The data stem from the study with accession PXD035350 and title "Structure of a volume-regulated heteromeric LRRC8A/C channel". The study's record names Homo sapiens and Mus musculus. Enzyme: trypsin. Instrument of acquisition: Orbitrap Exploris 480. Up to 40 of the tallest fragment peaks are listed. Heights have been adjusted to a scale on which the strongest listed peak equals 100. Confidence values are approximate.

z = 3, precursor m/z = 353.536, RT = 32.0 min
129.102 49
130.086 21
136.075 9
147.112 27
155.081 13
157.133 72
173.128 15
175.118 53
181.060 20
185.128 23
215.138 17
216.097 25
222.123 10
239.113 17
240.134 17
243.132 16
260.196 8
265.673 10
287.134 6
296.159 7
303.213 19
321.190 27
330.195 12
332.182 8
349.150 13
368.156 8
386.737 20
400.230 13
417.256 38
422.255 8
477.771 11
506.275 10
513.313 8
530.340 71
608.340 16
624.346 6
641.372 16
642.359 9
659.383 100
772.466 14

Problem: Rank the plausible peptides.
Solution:
1) SQALELNKR, probability 0.99

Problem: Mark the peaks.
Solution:
175.118 → y1+
303.213 → y2+
417.256 → y3+
530.340 → y4+
265.673 → y4++
659.383 → y5+
330.195 → y5++
772.466 → y6+
386.737 → y6++
422.255 → y7++
216.097 → b2+
287.134 → b3+
400.230 → y3-NH3+
513.313 → y4-NH3+
641.372 → y5-H2O+
642.359 → y5-NH3+
321.190 → y5-H2O++
477.771 → y8-NH3++
157.133 → internal AL-CO
185.128 → internal AL
215.138 → internal LE-CO
243.132 → internal LE

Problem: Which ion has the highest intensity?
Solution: m/z 659.383 is labelled y5+, which refers to the last 5 residues (ELNKR), charge 1+.

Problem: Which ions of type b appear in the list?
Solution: b2 and b3.

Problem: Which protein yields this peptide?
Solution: E3 ubiquitin-protein ligase BRE1B (RNF40, O75150, Homo sapiens), residues 853 to 861; number of other genes with the same peptide: 1.